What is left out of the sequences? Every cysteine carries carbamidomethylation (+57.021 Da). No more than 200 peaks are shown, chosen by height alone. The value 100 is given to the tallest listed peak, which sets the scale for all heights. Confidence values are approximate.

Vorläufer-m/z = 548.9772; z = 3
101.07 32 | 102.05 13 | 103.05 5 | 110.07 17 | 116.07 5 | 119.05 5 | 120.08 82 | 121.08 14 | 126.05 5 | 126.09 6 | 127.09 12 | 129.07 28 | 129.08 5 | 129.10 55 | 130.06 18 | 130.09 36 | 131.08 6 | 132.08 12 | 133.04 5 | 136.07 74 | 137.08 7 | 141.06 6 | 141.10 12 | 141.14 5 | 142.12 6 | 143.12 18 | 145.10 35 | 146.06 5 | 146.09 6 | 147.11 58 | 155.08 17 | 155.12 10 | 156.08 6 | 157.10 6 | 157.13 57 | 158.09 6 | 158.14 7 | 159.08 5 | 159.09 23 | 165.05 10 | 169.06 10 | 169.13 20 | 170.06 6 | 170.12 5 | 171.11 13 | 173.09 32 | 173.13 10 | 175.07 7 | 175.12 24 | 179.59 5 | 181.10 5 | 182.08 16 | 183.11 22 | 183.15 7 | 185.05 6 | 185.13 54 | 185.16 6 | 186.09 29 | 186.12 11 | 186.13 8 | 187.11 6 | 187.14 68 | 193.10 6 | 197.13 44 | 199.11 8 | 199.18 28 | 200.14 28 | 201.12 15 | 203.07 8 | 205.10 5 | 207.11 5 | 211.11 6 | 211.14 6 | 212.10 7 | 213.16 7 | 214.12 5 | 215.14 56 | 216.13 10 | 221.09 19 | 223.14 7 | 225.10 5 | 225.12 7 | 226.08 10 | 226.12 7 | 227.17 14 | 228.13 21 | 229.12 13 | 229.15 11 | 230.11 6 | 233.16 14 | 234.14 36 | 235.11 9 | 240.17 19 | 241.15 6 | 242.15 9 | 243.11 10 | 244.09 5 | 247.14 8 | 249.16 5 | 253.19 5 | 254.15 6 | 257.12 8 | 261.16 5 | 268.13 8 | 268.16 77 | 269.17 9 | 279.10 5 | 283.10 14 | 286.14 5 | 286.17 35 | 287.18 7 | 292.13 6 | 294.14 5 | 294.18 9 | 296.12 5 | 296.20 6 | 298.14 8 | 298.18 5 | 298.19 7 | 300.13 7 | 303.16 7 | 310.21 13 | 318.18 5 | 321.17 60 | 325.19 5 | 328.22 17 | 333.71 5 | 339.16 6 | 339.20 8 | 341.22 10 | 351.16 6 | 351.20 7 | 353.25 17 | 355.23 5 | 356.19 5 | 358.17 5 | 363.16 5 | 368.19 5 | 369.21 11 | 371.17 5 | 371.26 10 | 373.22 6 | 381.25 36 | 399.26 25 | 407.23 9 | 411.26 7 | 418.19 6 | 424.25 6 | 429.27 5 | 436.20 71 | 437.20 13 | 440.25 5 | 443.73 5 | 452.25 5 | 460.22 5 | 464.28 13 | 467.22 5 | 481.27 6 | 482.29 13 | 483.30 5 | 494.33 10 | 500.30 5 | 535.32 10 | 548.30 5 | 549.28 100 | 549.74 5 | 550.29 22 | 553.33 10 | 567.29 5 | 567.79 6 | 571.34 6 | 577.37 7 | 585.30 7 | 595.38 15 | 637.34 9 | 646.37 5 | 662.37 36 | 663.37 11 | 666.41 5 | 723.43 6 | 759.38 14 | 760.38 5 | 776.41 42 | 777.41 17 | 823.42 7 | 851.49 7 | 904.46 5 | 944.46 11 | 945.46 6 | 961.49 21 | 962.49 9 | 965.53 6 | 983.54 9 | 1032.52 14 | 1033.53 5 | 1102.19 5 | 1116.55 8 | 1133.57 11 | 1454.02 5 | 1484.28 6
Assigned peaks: 101.07 imm. Q, 129.10 y1-H2O, 130.09 y1-NH3, 147.11 y1, 157.13 a2, 158.14 a2 M+1, 185.13 b2, 212.10 int(TAG-H2O), 216.13 y2-H2O, 230.11 int(TAG), 234.14 y2, 257.12 int(AGQ), 268.16 b3-H2O, 269.17 b3-H2O M+1, 286.17 b3, 287.18 b3 M+1, 300.13 int(GQN), 303.16 y3-H2O, 310.21 int(TLI-H2O), 321.17 y3, 328.22 int(TLI), 341.22 int(NLI), 356.19 int(QNL), 358.17 int(TAGQ), 371.17 int(AGQN), 371.26 a4, 381.25 b4-H2O, 399.26 b4, 418.19 y4-H2O, 429.27 int(TLIT), 436.20 y4, 437.20 y4 M+1, 443.73 y8-H2O++, 494.33 b5-H2O, 567.29 y11++, 567.79 y11++ M+1, 595.38 b6-H2O, 662.37 y6, 663.37 y6 M+1, 666.41 b7-H2O, 723.43 b8-H2O, 759.38 y7-NH3, 760.38 y7-NH3 M+1, 776.41 y7, 777.41 y7 M+1, 851.49 b9-H2O, 904.46 y8, 944.46 y9-NH3, 945.46 y9-NH3 M+1, 961.49 y9, 962.49 y9 M+1, 965.53 b10-H2O, 983.54 b10, 1032.52 y10, 1033.53 y10 M+1, 1116.55 y11-NH3, 1133.57 y11
Peptide matches:
#1 IATLITAGQNLIDSSK 0.99
Modified residues: none; Formula: C71H125N19O25; Calculated monoisotopic mass: 1643.9094 Da; Precursor mass error: +0.2 ppm; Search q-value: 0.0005; Protein's organism: Brugia malayi; Precursor neutral mass: 1643.910 Da; Residues whose order the peaks leave open: I1-A2

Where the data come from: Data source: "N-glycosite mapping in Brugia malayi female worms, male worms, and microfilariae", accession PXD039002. The specimen is from Brugia malayi. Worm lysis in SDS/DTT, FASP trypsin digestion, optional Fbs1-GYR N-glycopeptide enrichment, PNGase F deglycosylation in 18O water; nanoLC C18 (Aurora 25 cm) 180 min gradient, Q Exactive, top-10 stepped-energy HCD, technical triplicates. Experimental condition: material: microfilariae; time: microfilariae; treatment: PNGase F deglycosylation in 18O water; extract: total tryptic peptides (no enrichment). The digestion used trypsin. Mass spectrometer Q Exactive, fragmentation HCD.